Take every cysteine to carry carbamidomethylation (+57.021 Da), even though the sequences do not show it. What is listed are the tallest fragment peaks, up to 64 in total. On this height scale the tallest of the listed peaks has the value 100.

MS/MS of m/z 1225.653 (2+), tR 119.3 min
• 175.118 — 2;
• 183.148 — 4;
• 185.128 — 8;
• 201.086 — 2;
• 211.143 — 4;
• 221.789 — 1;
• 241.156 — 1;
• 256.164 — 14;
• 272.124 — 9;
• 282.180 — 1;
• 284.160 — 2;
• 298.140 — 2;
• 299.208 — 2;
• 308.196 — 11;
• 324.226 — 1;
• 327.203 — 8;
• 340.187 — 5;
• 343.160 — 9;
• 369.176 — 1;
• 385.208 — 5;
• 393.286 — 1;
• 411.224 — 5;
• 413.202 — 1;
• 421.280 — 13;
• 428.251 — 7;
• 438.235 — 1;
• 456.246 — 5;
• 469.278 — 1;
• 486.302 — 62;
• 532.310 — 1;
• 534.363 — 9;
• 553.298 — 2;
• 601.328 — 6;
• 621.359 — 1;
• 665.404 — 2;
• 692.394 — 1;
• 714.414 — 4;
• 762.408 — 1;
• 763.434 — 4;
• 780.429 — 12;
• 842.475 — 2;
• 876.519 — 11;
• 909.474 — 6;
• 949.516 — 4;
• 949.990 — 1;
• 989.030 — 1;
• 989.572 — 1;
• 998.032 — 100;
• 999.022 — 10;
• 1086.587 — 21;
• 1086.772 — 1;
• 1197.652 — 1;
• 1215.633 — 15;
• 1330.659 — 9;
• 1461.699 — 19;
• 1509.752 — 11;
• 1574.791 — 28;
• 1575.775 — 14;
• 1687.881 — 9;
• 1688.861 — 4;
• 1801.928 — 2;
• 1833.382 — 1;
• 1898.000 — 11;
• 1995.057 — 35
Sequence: ALAAEPPLILMDEPFGALDPITR (99%)
Mods: none
Monoisotopic mass: 2449.2927 Da
Matched intensity: 82%
Fragment assignments: y1 (175.12) | internal PL-CO (183.15) | b2 (185.13) | internal AE (201.09) | internal PL (211.14) | b3 (256.16) | internal AAE (272.12) | internal AEP (298.14) | a4 (299.21) | internal PPL (308.20) | internal PLI (324.23) | b4 (327.20) | internal AAEP (369.18) | internal LAAE (385.21) | internal PPLI (421.28) | a5 (428.25) | b5-H2O (438.24) | b5 (456.25) | y4-NH3 (469.28) | y4 (486.30) | internal PPLIL (534.36) | b6 (553.30) | y5 (601.33) | internal PPLILM (665.40) | y6 (714.41) | b8 (763.43) | y8 (842.48) | b9 (876.52) | y17²⁺ (949.52) | y18-H2O²⁺ (989.03) | y18²⁺ (998.03) | y10 (1086.59) | y11 (1215.63) | y12 (1330.66) | y13 (1461.70) | y14 (1574.79) | y15 (1687.88) | y17 (1898.00) | y18 (1995.06)

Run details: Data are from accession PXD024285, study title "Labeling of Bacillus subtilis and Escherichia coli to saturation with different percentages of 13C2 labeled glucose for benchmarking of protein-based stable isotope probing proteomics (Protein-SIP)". The study covers Escherichia coli and Bacillus subtilis subsp. subtilis 6051-HGW. Cell pellets lysed in SDS/DTT buffer at 95 °C, FASP tryptic digestion; 400-800 ng peptides on C18 precolumn and 50 cm PepMap C18 column, 140 min gradient, Q Exactive Plus, MS1 resolution 70,000, data-dependent MS/MS. Sample conditions: strain: ATCC 6051; material: cells; medium: Bacillus minimal medium with glucose; treatment: glucose-2-13C labeling; dose: 0% 13C2 glucose (natural abundance). Proteins were digested with trypsin. The fragmentation method was HCD, and the measurements were made on Q Exactive Plus.